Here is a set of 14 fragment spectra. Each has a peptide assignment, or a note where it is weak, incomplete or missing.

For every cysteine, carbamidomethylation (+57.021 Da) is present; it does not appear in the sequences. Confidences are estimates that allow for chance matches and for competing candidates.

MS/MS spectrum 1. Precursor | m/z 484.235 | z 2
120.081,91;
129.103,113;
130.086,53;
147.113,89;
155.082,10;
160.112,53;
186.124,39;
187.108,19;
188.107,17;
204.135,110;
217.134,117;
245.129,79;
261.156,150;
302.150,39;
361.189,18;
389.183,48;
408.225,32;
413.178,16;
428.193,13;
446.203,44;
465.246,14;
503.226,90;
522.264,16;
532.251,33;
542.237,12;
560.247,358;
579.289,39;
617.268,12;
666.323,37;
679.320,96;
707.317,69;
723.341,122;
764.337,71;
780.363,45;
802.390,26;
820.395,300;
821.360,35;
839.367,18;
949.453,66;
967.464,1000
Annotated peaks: none made
Candidates, best first: none found

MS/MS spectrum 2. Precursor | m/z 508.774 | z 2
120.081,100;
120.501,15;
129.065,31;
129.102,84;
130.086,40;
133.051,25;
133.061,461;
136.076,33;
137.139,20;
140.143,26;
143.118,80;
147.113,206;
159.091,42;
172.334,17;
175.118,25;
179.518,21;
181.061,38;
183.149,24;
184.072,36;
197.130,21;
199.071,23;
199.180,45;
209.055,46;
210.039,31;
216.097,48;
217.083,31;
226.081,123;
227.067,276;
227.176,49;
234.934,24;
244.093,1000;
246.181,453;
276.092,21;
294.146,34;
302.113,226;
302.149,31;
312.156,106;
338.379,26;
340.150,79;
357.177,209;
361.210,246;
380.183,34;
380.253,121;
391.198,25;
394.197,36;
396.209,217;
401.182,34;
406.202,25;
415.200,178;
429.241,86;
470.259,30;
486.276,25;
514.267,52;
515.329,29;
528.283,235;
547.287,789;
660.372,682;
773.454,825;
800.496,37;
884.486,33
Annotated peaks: 129.102: y1-H2O, 130.086: y1-NH3, 147.113: y1, 159.091: Imm-W, 199.180: internal LI-CO, 216.097: a2, 226.081: b2-H2O, 227.067: b2-NH3, 227.176: internal LI, 244.093: b2, 246.181: y2, 302.113: internal WD, 340.150: b3-NH3, 357.177: b3, 361.210: y3, 401.182: internal WDV, 415.200: internal IWD, 470.259: b4, 514.267: internal IWDV, 528.283: internal LIWD, 547.287: y4, 660.372: y5, 773.454: y6, 884.486: y7-NH3
Candidates, best first:
- DQLIWDVK | 98%
Calculated monoisotopic mass: 1015.5338 Da
Matched intensity: 75%
Cleavages seen: 6 of 7
Order not shown by the fragments: D1-Q2

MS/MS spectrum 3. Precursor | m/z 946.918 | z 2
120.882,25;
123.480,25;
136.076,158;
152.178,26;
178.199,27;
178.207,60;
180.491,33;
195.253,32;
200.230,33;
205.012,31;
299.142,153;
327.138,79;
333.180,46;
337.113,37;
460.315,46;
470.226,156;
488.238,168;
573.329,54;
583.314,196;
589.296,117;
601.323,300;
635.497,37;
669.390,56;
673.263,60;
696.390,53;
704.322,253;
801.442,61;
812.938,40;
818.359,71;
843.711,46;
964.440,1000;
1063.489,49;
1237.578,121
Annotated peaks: none made
Candidates, best first: no reliable match

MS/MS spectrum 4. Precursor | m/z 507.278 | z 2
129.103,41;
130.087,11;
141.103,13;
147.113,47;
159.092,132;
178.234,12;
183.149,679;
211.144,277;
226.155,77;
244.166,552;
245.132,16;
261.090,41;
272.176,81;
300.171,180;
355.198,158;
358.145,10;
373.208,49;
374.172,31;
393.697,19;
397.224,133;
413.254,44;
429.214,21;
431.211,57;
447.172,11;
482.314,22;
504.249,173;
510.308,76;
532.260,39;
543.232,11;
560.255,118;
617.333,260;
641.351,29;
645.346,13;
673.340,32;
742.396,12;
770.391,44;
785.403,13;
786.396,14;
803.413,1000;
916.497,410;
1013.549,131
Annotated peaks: none made
Candidates, best first: no peptide assigned

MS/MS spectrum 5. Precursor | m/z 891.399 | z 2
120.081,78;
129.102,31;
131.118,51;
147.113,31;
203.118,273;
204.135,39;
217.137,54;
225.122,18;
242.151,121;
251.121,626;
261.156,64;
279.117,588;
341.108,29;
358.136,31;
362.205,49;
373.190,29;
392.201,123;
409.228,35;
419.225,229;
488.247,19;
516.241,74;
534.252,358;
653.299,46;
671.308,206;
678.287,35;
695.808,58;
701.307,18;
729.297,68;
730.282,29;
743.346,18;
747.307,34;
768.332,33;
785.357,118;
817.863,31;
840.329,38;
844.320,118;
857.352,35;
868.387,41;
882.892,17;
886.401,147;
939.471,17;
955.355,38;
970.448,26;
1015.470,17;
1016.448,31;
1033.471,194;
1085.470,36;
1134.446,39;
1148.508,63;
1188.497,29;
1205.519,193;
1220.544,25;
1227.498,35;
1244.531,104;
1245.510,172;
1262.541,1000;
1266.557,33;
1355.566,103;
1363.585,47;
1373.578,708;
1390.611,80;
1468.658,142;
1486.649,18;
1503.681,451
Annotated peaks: none made
Candidates, best first: no reliable match

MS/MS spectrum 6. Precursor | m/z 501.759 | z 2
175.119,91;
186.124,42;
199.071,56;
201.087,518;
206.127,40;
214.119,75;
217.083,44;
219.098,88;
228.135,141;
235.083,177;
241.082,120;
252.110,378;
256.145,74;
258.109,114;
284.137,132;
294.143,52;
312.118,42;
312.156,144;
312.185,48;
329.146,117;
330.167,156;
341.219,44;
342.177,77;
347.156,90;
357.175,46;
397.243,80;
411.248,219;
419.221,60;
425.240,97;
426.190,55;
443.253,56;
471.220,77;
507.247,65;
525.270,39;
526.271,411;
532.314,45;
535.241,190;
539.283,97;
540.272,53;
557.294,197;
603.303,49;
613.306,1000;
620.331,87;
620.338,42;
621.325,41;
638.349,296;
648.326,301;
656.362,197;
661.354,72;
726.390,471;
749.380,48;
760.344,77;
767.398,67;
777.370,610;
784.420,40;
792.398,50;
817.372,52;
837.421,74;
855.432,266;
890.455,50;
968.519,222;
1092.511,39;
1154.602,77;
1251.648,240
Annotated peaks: 199.071: b2-H2O, 201.087: y2-H2O, 217.083: b2, 219.098: y2, 312.156: b3-H2O, 329.146: y3-H2O, 330.167: b3, 341.219: internal IIN, 342.177: internal NVQ, 347.156: y3, 357.175: internal VQE, 425.240: b4-H2O, 443.253: b4, 471.220: internal NVQE, 539.283: b5-H2O, 540.272: b5-NH3, 557.294: b5, 638.349: b6-H2O, 656.362: b6, 767.398: b7-NH3, 784.420: b7
Candidates, best first:
- ESIINVQEA | 90%
Calculated monoisotopic mass: 1001.5029 Da
Matched intensity: 28%
Cleavages seen: 6 of 8
Order not shown by the fragments: E1-S2, E8-A9

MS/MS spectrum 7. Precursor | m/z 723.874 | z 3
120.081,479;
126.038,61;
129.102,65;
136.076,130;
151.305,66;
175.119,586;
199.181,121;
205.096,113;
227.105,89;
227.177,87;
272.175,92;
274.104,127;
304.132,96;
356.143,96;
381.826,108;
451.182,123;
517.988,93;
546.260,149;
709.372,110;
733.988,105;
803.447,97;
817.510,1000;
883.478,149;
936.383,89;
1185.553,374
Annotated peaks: none made
Candidates, best first: unidentified

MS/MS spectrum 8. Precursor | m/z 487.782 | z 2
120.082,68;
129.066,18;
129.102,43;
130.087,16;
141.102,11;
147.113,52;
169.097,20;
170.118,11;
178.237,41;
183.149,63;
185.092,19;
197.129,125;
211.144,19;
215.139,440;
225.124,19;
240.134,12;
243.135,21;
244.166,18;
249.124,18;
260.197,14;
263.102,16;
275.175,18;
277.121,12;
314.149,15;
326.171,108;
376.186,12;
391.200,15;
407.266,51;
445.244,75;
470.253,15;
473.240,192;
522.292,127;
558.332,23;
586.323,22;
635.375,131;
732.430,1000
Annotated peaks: 120.082: Imm-F, 129.102: y1-H2O, 130.087: y1-NH3, 147.113: y1, 183.149: internal IP-CO, 211.144: internal IP, 215.139: a2, 225.124: b2-H2O, 243.135: b2, 260.197: y2, 263.102: internal DF, 326.171: internal PLD, 376.186: internal LDF, 407.266: y3, 473.240: internal PLDF, 522.292: y4, 586.323: internal PLDFI, 635.375: y5, 732.430: y6
Candidates, best first:
- EIPLDFIK | 98%
Calculated monoisotopic mass: 973.5484 Da
Matched intensity: 84%
Cleavages seen: 6 of 7
Order not shown by the fragments: E1-I2

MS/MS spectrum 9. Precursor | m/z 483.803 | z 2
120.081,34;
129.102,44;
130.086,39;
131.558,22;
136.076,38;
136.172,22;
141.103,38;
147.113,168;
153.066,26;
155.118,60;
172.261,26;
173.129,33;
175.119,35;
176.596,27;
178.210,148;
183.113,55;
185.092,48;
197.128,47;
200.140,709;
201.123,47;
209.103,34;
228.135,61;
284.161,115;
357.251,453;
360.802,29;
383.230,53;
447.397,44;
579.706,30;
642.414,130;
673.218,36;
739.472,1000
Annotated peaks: 129.102: y1-H2O, 130.086: y1-NH3, 147.113: y1, 185.092: internal PS, 197.128: internal VP, 200.140: a2, 228.135: b2, 284.161: internal PSV, 357.251: y3, 383.230: internal PSVV, 642.414: y6, 739.472: y7
Candidates, best first:
- NIPSVVPIK | 70%
- something unlisted | 30%

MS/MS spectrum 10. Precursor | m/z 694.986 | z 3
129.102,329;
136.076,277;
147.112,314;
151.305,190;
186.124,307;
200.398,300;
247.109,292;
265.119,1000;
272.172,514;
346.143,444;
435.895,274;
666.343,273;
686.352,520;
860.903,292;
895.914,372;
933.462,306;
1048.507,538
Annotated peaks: none made
Candidates, best first: unidentified

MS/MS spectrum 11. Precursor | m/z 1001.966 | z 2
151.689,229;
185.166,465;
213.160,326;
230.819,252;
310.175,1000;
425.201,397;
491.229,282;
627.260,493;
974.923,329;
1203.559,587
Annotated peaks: none made
Candidates, best first: unknown

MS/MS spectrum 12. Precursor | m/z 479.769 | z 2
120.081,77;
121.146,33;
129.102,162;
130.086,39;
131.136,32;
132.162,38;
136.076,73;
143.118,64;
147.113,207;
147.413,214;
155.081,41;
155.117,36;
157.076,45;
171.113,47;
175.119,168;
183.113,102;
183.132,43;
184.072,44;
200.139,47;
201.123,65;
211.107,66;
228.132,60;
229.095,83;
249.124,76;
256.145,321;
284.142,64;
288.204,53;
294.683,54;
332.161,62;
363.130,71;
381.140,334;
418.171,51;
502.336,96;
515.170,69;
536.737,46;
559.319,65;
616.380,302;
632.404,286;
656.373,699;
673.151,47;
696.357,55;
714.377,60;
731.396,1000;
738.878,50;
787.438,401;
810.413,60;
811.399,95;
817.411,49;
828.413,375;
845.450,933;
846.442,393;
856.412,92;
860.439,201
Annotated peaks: 175.119: y1, 200.139: a2, 211.107: b2-NH3, 228.132: b2, 288.204: y2, 502.336: y4, 616.380: y5, 714.377: y6-NH3, 731.396: y6, 828.413: y7-NH3, 845.450: y7
Candidates, best first:
- INDNTLLR | 95%
Calculated monoisotopic mass: 957.5243 Da
Matched intensity: 38%
Cleavages seen: 6 of 7
Order not shown by the fragments: T5-L6

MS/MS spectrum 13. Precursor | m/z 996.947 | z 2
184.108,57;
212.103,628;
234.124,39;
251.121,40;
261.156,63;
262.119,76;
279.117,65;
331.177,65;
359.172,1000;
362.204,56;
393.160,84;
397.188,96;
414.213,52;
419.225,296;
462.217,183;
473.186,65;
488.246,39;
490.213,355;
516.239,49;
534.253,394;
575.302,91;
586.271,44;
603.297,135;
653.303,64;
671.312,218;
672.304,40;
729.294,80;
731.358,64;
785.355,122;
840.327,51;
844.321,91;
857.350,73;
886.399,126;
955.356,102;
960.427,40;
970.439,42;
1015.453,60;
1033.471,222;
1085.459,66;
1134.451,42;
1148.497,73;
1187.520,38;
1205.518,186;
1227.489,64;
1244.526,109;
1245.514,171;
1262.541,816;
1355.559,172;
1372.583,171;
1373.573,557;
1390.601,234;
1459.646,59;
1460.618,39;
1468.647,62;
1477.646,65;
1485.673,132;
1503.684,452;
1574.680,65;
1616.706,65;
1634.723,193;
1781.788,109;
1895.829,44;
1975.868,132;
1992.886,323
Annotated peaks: none made
Candidates, best first: no peptide assigned

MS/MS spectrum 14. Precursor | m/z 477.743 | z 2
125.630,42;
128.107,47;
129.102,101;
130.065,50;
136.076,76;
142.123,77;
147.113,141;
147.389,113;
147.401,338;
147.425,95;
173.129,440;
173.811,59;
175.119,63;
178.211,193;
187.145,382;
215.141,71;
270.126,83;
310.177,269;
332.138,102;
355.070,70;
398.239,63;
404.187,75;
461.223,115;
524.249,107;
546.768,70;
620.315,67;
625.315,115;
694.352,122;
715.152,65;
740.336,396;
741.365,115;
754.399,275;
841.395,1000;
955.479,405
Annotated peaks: 129.102: y1-H2O, 136.076: Imm-Y, 147.113: y1, 187.145: a2, 215.141: b2, 310.177: y2, 625.315: y5, 740.336: y6, 841.395: y7
Candidates, best first:
- LTDSDIYK | 85%
- something unlisted | 15%
Calculated monoisotopic mass: 953.4706 Da
Matched intensity: 44%
Cleavages seen: 5 of 7
Order not shown by the fragments: S4-I6

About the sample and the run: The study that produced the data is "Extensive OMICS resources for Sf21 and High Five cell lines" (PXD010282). Species listed for the study: Spodoptera frugiperda and Trichoplusia ni. The sample was digested using trypsin. Multiply charged fragments may be listed at their singly charged m/z, since the data were charge-deconvoluted.